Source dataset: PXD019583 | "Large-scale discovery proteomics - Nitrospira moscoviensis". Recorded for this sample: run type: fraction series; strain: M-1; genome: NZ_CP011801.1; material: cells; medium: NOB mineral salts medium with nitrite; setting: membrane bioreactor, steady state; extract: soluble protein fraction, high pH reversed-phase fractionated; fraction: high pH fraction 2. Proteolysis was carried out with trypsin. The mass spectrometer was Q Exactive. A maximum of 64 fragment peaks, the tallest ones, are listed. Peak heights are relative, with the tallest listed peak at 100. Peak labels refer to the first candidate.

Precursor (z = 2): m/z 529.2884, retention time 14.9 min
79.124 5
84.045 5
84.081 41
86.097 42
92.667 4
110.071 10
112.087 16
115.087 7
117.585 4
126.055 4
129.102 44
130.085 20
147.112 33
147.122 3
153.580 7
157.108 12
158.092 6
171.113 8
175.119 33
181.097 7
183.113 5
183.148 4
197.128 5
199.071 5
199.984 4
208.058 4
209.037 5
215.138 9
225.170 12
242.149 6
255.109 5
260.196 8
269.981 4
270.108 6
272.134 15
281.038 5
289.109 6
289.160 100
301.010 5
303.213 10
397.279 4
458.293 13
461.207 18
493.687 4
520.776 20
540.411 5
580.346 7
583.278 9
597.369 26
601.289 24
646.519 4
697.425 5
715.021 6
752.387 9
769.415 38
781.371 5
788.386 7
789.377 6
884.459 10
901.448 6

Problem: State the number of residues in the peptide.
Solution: Residues: 9.

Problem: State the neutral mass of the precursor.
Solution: Using (m/z − 1.00728) × 2, the mass is 1056.562 Da.

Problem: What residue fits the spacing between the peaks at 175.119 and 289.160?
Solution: That is a gap of 114.041, so it matches asparagine (N) (residue mass 114.043).

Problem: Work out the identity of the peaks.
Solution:
y1 +R 175.12
y2 +N 289.16
y4 +GN(deam) 461.21
y7 +LVD 788.39
b5 597.37
b7 +GN(deam) 769.42
y1-H2O 157.11
y1-NH3 158.09
y2-NH3 272.13
b5-NH3 580.35
b7-NH3 752.39
precursor-NH3++ 520.78
imm. L/I 86.10
imm. R-NH3 112.09

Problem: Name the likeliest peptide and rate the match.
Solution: RILVDGN(deam)NR, probability 99%